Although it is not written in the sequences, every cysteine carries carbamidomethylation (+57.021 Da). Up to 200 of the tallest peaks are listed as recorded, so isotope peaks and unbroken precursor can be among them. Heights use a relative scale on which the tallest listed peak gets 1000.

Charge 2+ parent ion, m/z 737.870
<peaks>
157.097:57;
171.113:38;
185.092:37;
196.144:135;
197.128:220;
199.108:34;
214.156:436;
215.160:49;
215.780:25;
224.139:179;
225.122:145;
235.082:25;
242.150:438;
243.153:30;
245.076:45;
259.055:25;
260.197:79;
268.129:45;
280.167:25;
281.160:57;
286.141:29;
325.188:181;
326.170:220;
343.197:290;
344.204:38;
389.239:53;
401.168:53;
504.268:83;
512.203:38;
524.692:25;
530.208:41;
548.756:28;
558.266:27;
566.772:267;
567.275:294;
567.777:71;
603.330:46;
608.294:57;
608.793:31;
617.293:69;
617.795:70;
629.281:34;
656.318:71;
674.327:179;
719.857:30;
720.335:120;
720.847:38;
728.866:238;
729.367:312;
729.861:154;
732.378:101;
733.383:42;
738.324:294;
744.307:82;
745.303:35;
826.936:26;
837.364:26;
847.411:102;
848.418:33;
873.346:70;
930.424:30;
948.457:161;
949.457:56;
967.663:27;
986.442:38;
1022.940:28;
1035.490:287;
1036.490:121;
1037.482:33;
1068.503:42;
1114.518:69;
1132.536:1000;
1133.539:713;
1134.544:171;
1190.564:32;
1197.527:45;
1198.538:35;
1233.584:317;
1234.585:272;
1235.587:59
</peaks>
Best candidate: QLTPSTDEVDELK
Confidence: almost certain
Modified residues: none | Monoisotopic mass: 1473.7199 Da | Intensity explained: 79% | Bonds covered: 10 of 12 | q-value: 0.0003 | Taxon: Ramazzottius varieornatus | Order taken from the database: Q1-L2, L12-K13
Peak identities: 157.097 internal-PS-CO | 171.113 internal-TP-CO | 185.092 internal-PS | 199.108 internal-TP | 214.156 a(2) | 215.160 a(2) iso1 | 224.139 b(2)-H2O | 225.122 b(2)-NH3 | 242.150 b(2) | 243.153 b(2) iso1 | 245.076 internal-DE | 260.197 y(2) | 268.129 internal-TPS-H2O | 286.141 internal-TPS | 325.188 b(3)-H2O | 326.170 b(3)-NH3 | 343.197 b(3) | 344.204 b(3) iso1 | 389.239 y(3) | 401.168 internal-PSTD | 504.268 y(4) | 530.208 internal-PSTDE | 566.772 y(10) 2+ | 567.275 y(10) 2+ iso1 | 567.777 y(10) 2+ iso2 | 603.330 y(5) | 608.294 y(11)-H2O 2+ | 608.793 y(11)-H2O 2+ iso1 | 617.293 y(11) 2+ | 617.795 y(11) 2+ iso1 | 629.281 internal-PSTDEV | 728.866 precursor-H2O 2+ | 729.367 precursor-H2O 2+ iso1 | 732.378 y(6) | 733.383 y(6) iso1 | 847.411 y(7) | 848.418 y(7) iso1 | 948.457 y(8) | 949.457 y(8) iso1 | 1035.490 y(9) | 1036.490 y(9) iso1 | 1114.518 y(10)-H2O | 1132.536 y(10) | 1133.539 y(10) iso1 | 1134.544 y(10) iso2 | 1197.527 b(11)-H2O | 1198.538 b(11)-H2O iso1 | 1233.584 y(11) | 1234.585 y(11) iso1 | 1235.587 y(11) iso2

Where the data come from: Species listed for the study: Ramazzottius varieornatus and Hypsibius exemplaris. Sample conditions: material: storage cells; treatment: starved 48 h. Cleavage enzyme: trypsin. Which instrument and fragmentation? Orbitrap Exploris 480 and HCD.